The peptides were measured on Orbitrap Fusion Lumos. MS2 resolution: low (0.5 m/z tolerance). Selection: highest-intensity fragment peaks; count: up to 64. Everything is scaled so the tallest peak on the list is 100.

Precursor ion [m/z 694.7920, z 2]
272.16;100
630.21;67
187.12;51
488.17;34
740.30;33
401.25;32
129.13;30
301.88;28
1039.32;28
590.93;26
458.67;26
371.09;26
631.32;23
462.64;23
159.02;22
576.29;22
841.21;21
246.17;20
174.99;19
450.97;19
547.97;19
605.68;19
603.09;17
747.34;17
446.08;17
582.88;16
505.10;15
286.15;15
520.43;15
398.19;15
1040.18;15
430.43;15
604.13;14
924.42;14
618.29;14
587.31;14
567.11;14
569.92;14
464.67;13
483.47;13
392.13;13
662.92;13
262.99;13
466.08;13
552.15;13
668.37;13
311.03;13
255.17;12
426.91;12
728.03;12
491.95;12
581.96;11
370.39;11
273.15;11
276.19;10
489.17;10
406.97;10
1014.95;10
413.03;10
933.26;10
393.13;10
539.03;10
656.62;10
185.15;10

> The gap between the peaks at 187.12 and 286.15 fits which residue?
The residue mass of valine (V) is 99.07, which matches the gap of 99.03.

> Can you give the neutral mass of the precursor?
The calculation (m/z − 1.00728) × 2 returns 1387.569 Da.

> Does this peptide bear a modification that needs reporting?
Yep: oxidation on M5.

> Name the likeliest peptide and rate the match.
1) GEVDM(ox)THDSEPR (prob. 99%)

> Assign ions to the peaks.
174.99 (y1 +R) | 272.16 (y2 +P) | 488.17 (y4 +SE) | 603.09 (y5 +D) | 740.30 (y6 +H) | 841.21 (y7 +T) | 552.15 (y9^2 +DM(ox)) | 187.12 (b2 +GE) | 286.15 (b3 +V) | 547.97 (b5 +DM(ox)) | 255.17 (y2-NH3) | 159.02 (a2) | 401.25 (y3 or b4) | 489.17 (y4 isotope)

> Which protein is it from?
Nucleotide triphosphate diphosphatase NUDT15 (Nudt15, Q8BG93), residues 98 to 109.

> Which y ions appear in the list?
y1, y2, y4, y5, y6, y7 and y9.

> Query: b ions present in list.
b2, b3 and b5.

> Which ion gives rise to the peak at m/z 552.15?
Ion: y9^2. m/z: 552.15. Corresponds to the last 9 residues (DMTHDSEPR), charge 2+.